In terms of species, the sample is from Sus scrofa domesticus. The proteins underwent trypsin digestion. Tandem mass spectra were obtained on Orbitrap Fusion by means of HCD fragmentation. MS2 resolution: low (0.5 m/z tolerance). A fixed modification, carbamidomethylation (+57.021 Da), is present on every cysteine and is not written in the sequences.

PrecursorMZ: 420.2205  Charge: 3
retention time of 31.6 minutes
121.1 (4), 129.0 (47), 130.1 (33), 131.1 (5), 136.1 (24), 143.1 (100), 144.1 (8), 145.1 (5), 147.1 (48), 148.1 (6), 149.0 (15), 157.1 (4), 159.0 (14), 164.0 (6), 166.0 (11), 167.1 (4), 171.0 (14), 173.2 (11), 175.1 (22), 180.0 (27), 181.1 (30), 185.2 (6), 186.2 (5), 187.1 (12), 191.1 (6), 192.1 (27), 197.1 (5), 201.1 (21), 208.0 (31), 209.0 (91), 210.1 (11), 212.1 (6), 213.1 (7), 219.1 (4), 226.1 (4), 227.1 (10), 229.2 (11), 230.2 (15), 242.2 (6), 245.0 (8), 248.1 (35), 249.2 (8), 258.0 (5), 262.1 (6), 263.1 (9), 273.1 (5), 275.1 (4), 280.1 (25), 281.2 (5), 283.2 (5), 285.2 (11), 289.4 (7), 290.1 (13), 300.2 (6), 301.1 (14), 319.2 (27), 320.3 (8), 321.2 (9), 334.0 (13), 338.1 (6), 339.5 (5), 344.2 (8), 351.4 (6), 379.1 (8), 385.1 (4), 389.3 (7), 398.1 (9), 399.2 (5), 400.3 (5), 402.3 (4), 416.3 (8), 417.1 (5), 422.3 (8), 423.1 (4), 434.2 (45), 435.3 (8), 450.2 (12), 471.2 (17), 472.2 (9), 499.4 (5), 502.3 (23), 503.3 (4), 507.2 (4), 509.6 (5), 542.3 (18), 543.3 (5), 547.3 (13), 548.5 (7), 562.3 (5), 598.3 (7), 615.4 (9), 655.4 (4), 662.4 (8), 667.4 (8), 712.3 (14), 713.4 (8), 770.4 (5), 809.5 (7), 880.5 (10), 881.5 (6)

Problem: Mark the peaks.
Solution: 129.0 y1-H2O, 143.1 a2, 147.1 y1, 171.0 b2, 242.2 b3, 248.1 y2, 290.1 b6-H2O^2+, 301.1 y3-H2O, 319.2 y3, 379.1 b4, 422.3 a5, 434.2 y4, 435.3 y4 13C, 450.2 b5, 471.2 b9^2+, 547.3 y5, 662.4 y6, 712.3 b7, 809.5 y7, 880.5 y8, 881.5 y8 13C

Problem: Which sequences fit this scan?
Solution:
1) GLAHAFDIDATK (prob. 0.99)

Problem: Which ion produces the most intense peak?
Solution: The peak at m/z 143.1 is a2: the first 2 residues (GL), charge 1+, minus CO.